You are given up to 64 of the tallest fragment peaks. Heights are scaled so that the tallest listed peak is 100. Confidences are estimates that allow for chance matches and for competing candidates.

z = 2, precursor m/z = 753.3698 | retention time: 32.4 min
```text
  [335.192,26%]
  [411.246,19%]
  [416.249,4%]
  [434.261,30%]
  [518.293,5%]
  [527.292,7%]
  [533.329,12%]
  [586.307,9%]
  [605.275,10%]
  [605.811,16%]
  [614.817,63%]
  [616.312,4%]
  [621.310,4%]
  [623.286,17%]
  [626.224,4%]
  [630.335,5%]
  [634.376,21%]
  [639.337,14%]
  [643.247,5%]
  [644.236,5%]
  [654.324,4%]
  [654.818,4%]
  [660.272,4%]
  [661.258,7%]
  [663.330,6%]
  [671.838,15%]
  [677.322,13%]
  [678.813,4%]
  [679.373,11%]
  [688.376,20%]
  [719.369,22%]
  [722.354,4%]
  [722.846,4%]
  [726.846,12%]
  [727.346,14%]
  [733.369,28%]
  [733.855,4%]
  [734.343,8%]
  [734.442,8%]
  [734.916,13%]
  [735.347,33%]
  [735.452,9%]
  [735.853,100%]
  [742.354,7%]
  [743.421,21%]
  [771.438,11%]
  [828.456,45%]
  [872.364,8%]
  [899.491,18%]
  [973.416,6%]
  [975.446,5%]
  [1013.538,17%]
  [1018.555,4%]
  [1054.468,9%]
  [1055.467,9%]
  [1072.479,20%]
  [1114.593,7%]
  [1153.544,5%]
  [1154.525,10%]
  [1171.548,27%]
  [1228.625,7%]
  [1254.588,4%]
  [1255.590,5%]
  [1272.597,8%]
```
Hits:
1. YNGGTNAGHTVVTSK (prob. 99%)
Calculated monoisotopic mass: 1504.7270 Da | Explained intensity: 49% | Bond coverage: 13 of 14 | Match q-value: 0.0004 | Stretches of unproven order: S14-K15
Explained peaks: 614.817 [y13++]; 828.456 [y8]; 434.261 [y4]; 1171.548 [b12]; 335.192 [y3]; 634.376 [y6]; 1072.479 [b11]; 899.491 [y9]; 1013.538 [y10]; 605.811 [y13-H2O++]; 671.838 [y14++]; 533.329 [y5]; 771.438 [y7]; 1154.525 [b12-NH3]; 586.307 [y12++]; 1055.467 [b11-H2O 13C]; 1054.468 [b11-H2O]; 872.364 [b9]; 1272.597 [b13]; 661.258 [b7-NH3]; 1228.625 [y13]; 1114.593 [y11]; 973.416 [b10]; 663.330 [y14-NH3++]; 1255.590 [b13-H2O 13C]; 1153.544 [b12-H2O]; 416.249 [y4-H2O]; 1254.588 [b13-H2O]; 660.272 [b7-H2O]

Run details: The sample: organism: acid mine drainage microbial community; material: biofilm; time: time point 0; setting: laboratory bioreactor, 40 °C, aerobic. Digestion was done with trypsin. The measurements used LTQ Orbitrap Velos as the mass spectrometer and CID for fragmentation.